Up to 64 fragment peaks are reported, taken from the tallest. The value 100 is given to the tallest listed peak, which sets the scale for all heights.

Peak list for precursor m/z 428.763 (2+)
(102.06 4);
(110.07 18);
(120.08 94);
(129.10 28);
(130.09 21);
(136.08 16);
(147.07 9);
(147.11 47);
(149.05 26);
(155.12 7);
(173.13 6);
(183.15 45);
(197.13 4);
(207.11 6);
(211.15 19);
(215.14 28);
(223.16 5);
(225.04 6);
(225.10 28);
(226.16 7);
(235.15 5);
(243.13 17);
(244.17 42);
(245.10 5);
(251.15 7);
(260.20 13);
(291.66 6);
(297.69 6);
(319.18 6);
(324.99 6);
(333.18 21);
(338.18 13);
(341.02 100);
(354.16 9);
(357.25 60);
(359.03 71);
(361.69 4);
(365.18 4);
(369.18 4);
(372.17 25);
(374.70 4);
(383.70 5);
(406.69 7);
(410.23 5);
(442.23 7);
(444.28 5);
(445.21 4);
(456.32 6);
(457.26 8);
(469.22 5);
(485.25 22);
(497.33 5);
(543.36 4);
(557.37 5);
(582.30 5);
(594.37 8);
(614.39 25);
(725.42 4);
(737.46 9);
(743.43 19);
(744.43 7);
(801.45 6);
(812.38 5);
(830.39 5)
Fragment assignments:
147.11 → y1 +K
244.17 → y2 +P
357.25 → y3 +L
444.28 → y4 +S
543.36 → y5 +V
614.39 → y6 +A
743.43 → y7 +E
243.13 → b2 +IE
129.10 → y1-H2O
130.09 → y1-NH3
226.16 → y2-H2O
725.42 → y7-H2O
215.14 → a2
102.06 → imm E
Peptide call: IEAVSLPK
How sure: 0.99
Modified residues: none | Chemical formula: C39H69N9O12 | Share of listed intensity explained: 30% | Taxon: Saccharomyces cerevisiae | Neutral mass: 855.511 Da

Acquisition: Origin (species): Saccharomyces cerevisiae. Sample details: material: mitochondria; genotype: fmp40 deletion; method: Orbitrap Exploris 480, DDA positive mode. Cleavage enzyme: trypsin. The technique used to fragment the peptides was HCD.